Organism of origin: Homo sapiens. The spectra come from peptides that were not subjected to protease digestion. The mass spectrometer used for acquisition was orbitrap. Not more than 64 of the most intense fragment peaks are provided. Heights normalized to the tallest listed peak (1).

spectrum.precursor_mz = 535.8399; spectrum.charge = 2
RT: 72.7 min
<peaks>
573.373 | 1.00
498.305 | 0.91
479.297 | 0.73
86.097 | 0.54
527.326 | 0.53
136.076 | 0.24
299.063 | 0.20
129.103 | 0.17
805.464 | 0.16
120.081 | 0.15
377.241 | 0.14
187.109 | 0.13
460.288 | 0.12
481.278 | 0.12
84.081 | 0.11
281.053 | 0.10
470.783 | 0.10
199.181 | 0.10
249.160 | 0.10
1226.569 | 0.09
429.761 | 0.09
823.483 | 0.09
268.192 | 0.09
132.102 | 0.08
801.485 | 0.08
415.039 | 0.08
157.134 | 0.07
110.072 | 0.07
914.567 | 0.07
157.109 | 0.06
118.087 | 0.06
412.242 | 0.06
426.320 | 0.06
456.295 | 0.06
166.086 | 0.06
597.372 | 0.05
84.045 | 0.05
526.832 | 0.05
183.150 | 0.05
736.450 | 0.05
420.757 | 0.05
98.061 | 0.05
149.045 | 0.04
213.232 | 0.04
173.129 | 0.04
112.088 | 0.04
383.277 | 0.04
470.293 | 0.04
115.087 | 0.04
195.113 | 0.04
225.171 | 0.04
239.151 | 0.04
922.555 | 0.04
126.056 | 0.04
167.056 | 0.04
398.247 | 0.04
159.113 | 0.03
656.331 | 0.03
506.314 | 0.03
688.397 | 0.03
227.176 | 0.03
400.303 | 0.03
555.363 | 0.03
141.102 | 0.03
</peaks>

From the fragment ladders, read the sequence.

The 2+ precursor at m/z 535.8399 corresponds to a neutral mass of 1069.665 Da.

Starting from water plus a proton (19.018), the y series reads from the C-terminus:
y1 132.102: +113.084 = L/I
y(n) 573.373: +441.271 = an open gap
y(n) 688.397: +115.024 = D
y(n) 801.485: +113.088 = L/I
y(n) 914.567: +113.082 = L/I
Delta mass, final y ion to intact peptide (MH+): 156.11 = R

b series, N-terminal end first, starting from the mass of a proton (1.007):
b(n) 383.277: +382.270 = an open gap
b(n) 498.305: +115.028 = D
b(n) 597.372: +99.067 = V

Across the two ladders, b 597.372 to the complement of y 132.102: 342.21 = an open gap

Partial sequence: RLLDV{342.21}L. L stands for leucine or isoleucine, which have the same mass.

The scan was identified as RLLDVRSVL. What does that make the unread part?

342.21 = RSV (calculated 342.202)
Total: 1069.661 Da calculated, 1069.665 Da from the precursor.

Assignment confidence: 99%
Peaks accounted for: 573.373 [y5]; 498.305 [b4]; 86.097 [imm(L/I)]; 527.326 [prec-NH3^2+]; 377.241 [b6^2+]; 187.109 [internal-SV]; 481.278 [b4-NH3]; 199.181 [internal-LL-CO]; 823.483 [b7-NH3]; 132.102 [y1]; 801.485 [y7]; 914.567 [y8]; 412.242 [b7-NH3^2+]; 456.295 [y4-H2O]; 597.372 [b5]; 526.832 [prec-H2O^2+]; 736.450 [b6-NH3]; 420.757 [b7^2+]; 112.088 [imm(R-NH3)]; 383.277 [b3]; 470.293 [b8^2+]; 922.555 [b8-NH3]; 159.113 [internal-SV-CO]; 688.397 [y6]; 227.176 [internal-LL]; 555.363 [y5-H2O]